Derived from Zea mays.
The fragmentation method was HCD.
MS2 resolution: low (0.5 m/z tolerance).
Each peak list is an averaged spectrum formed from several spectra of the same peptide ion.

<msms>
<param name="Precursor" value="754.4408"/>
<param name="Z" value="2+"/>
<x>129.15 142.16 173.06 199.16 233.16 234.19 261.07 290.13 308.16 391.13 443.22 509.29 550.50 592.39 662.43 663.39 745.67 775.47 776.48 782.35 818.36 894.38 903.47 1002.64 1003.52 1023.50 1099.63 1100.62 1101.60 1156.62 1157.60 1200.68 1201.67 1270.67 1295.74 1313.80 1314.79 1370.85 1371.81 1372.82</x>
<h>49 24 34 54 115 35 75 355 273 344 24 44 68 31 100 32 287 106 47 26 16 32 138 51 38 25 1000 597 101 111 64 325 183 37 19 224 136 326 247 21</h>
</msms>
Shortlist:
1. HGLTPVQLALGFVR: 99%
Elemental formula: C70H114N20O17
Bond coverage: 7 of 13
Order not shown by the fragments: P5-V6, A9-R14
What each peak is: 290.13 -> b3-18, 308.16 -> b3, 391.13 -> b4-18, 550.50 -> y10^2+, 662.43 -> y6, 663.39 -> y6 13C, 745.67 -> parent-18^2+, 775.47 -> y7, 776.48 -> y7 13C, 903.47 -> y8, 1099.63 -> y10, 1100.62 -> y10 13C, 1200.68 -> y11, 1201.67 -> y11 13C, 1295.74 -> y12-18, 1313.80 -> y12, 1314.79 -> y12 13C, 1370.85 -> y13, 1371.81 -> y13 13C